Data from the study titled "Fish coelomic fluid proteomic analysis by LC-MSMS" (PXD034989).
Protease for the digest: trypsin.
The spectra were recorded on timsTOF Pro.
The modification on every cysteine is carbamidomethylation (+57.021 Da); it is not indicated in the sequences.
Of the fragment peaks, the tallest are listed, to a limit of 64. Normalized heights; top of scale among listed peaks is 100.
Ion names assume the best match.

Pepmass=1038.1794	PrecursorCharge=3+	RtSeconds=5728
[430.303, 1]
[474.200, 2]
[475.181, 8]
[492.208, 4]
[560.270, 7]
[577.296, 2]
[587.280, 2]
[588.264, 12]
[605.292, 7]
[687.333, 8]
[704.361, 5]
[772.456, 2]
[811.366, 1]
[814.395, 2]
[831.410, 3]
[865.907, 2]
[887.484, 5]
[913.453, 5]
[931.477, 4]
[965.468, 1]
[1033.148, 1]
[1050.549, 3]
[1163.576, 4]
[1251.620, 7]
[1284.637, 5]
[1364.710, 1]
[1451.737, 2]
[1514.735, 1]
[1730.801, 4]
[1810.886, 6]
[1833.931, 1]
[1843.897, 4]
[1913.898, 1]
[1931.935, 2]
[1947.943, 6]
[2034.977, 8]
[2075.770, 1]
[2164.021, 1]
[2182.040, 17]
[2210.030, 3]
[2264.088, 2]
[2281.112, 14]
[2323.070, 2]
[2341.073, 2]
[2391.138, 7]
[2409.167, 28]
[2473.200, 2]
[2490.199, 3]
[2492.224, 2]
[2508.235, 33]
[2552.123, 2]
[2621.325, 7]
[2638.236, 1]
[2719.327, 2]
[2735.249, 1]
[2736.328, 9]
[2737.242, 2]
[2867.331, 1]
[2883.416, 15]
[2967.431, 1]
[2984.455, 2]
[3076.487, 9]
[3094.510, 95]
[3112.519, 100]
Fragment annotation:
y4 430.303
b4-H2O 474.200
b4-NH3 475.181
b4 492.208
PDFSI internal 560.270
a5 577.296
b5-H2O 587.280
b5-NH3 588.264
b5 605.292
b6-NH3 687.333
b6 704.361
y7 772.456
b15-H2O++ 865.907
y8 887.484
y17-H2O++ 965.468
y9 1050.549
y11 1251.620
b11-H2O 1284.637
y12 1364.710
y13 1451.737
b13 1514.735
b15-H2O 1730.801
y16 1810.886
b16-H2O 1843.897
y17 1947.943
y18 2034.977
y19-H2O 2164.021
y19 2182.040
y20-NH3 2264.088
y20 2281.112
b20-H2O 2323.070
b20 2341.073
y21 2409.167
y22 2508.235
b22-H2O 2552.123
y23 2621.325
y24-NH3 2719.327
y24 2736.328
b24-NH3 2737.242
b25 2867.331
y25 2883.416
y26-NH3 2967.431
y26 2984.455
precursor 3112.519
Leading candidate: QTFDIVQVFSHPDFSISNYDNDIALVK
P(correct): 99%
Modified residues: none | Calculated mass: 3111.5189 Da | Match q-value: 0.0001 | Order not shown by the fragments: P12-D13, S17-N18, N21-I23, A24-L25, V26-K27